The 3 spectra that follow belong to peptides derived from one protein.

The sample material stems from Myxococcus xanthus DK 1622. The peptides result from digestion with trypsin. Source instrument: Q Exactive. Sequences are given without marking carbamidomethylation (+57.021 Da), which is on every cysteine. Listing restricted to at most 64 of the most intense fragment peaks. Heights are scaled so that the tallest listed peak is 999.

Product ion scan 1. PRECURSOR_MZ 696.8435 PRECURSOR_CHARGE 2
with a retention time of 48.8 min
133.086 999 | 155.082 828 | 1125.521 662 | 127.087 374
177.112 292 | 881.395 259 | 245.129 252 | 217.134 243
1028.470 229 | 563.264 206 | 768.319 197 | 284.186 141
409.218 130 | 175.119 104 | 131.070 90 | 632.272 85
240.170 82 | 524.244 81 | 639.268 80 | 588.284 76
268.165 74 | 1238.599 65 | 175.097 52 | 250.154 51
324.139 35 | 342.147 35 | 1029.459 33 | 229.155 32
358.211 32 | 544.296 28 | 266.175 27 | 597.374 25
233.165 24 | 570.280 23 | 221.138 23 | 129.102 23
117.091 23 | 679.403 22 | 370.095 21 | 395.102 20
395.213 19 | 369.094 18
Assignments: 127.087 a2, 155.082 b2, 175.119 y1, 217.134 int. PF-CO, 240.170 a3, 245.129 int. PF, 250.154 b3-H2O, 268.165 b3, 358.211 int. LPF, 409.218 y3, 524.244 y4, 563.264 y9++, 639.268 y5, 768.319 y6, 881.395 y7, 1028.470 y8, 1125.521 y9, 1238.599 y10
Matches:
1. GPLPFIEDDYAR, near certain, 99%

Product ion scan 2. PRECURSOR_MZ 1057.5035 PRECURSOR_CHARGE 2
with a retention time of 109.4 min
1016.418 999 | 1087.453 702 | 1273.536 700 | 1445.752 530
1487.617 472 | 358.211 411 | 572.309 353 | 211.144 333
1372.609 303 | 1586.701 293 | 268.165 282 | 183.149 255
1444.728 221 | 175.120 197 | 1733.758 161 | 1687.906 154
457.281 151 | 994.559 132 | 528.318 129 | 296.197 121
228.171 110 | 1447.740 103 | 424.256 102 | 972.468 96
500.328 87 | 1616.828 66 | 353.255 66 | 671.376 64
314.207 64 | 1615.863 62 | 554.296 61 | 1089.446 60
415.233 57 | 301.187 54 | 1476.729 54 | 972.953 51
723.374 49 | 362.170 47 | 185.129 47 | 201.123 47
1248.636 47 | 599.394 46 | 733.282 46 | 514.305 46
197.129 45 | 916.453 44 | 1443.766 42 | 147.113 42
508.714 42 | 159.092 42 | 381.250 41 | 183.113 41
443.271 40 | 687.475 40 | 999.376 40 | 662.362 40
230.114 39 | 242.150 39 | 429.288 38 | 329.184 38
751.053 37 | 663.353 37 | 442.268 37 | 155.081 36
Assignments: 159.092 imm. W, 175.120 y1, 183.149 int. LP-CO, 211.144 int. LP, 268.165 b3, 353.255 a4, 358.211 int. PLF, 362.170 int. FVD, 381.250 b4, 457.281 int. PLFV, 528.318 b5, 572.309 int. PLFVD, 671.376 int. PLFVDV, 733.282 y5, 972.468 y15++, 999.376 y7-NH3, 1016.418 y7, 1087.453 y8, 1273.536 y9, 1372.609 y10, 1487.617 y11, 1586.701 y12, 1733.758 y13
Matches:
1. GLPLFVDVWAPWCHTCR, very likely, 90%

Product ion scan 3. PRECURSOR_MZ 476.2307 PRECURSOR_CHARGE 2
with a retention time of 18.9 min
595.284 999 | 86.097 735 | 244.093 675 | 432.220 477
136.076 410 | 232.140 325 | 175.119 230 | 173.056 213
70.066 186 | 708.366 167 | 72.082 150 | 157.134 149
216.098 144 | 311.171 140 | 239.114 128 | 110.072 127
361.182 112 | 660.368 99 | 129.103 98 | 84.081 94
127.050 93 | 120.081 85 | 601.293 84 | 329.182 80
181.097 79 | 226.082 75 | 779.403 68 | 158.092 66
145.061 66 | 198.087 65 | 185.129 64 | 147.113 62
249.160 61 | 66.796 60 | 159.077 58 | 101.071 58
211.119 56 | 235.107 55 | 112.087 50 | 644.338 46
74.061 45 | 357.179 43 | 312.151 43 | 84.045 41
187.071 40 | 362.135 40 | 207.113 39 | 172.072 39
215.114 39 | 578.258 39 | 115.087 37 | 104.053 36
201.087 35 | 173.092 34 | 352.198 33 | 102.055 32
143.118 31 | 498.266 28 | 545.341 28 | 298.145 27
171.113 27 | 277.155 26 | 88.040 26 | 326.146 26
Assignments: 84.045 imm. E-H2O, 86.097 imm. L/I, 88.040 imm. D, 102.055 imm. E, 112.087 imm. R-NH3, 136.076 imm. Y, 145.061 a2, 157.134 int. AL-CO, 158.092 y1-NH3, 159.077 int. DA-CO, 173.056 b2, 173.092 int. AE-CO, 175.119 y1, 185.129 int. AL, 187.071 int. DA, 201.087 int. AE, 207.113 int. YA-CO, 215.114 y2-NH3, 216.098 a3, 226.082 b3-H2O, 232.140 y2, 235.107 int. YA, 244.093 b3, 249.160 int. LY-CO, 277.155 int. LY, 298.145 y5++, 329.182 a4, 357.179 b4, 361.182 y3, 432.220 y4, 578.258 y5-NH3, 595.284 y5, 708.366 y6, 779.403 y7
Matches:
1. GDALYAEGR, near certain, 99%

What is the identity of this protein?
Tetratricopeptide repeat protein (MXAN_6891, Q1CX67).

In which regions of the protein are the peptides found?
GPLPFIEDDYAR (33-44), GLPLFVDVWAPWCHTCR (53-69), GDALYAEGR (163-171).

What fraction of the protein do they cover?
38 of 451 amino acid residues (8%).